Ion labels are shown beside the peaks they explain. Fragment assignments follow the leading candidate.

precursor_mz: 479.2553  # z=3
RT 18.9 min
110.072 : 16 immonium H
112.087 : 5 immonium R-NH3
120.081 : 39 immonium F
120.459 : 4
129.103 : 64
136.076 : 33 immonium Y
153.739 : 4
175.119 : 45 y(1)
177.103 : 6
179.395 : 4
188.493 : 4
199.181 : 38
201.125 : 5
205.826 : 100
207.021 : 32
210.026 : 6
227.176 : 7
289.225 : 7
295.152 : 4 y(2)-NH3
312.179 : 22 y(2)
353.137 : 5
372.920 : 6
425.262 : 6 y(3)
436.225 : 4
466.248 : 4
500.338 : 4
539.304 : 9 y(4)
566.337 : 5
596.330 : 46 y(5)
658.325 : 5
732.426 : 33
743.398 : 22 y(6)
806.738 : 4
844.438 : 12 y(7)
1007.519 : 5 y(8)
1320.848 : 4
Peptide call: KGDKYTFGNIHR, 99%
Formula: C64H98N20O18
Calculated mass: 1434.7368 Da
Explained intensity: 42%
Backbone bonds with an ion: 8 of 11
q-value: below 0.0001
From protein: DNA-directed RNA polymerase subunit beta (PF1564, Q8U0M3)
Taxon: Pyrococcus furiosus
Measured neutral mass: 1434.744 Da

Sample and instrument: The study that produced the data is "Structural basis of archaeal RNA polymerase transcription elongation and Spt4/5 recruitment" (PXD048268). The sample was taken from Pyrococcus furiosus. Experimental condition: material: His-tag affinity eluate from cell lysate; genotype: His-tagged rpoD (RNA polymerase subunit D); treatment: pulldown bait: His-tagged RNA polymerase; time: 12 hours growth; medium: half-strength SME with yeast extract, peptone, pyruvate; setting: 95 °C, anaerobic. Digestion protease: trypsin. Data acquired on Q Exactive HF.